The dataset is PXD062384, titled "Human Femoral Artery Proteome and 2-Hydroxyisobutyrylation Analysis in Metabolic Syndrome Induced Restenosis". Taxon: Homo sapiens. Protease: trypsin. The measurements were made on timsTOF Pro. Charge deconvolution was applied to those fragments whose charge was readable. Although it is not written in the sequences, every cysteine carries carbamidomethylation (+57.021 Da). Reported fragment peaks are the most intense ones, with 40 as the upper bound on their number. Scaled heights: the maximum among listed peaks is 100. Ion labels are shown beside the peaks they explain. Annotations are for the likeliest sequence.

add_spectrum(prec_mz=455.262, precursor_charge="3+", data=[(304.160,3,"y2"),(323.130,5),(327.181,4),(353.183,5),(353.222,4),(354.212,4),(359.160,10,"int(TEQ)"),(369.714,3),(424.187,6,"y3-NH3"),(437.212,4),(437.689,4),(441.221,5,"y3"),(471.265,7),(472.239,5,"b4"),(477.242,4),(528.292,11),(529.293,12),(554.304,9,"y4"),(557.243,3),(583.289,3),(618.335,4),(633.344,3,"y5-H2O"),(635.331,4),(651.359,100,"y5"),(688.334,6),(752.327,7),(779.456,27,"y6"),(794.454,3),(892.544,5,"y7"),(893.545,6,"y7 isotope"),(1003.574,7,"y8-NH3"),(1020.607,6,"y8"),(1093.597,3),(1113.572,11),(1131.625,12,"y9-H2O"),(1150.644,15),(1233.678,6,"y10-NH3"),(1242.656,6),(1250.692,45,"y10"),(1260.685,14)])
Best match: LTEQLKPLHER, 99%
Modifications: none
Elemental formula: C60H102N18O18
Monoisotopic mass: 1362.7619 Da
Bond coverage: 8 of 10
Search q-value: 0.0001
From protein: Dedicator of cytokinesis protein 5 (DOCK5, Q9H7D0)
Taxon: Homo sapiens
Neutral mass: 1362.764 Da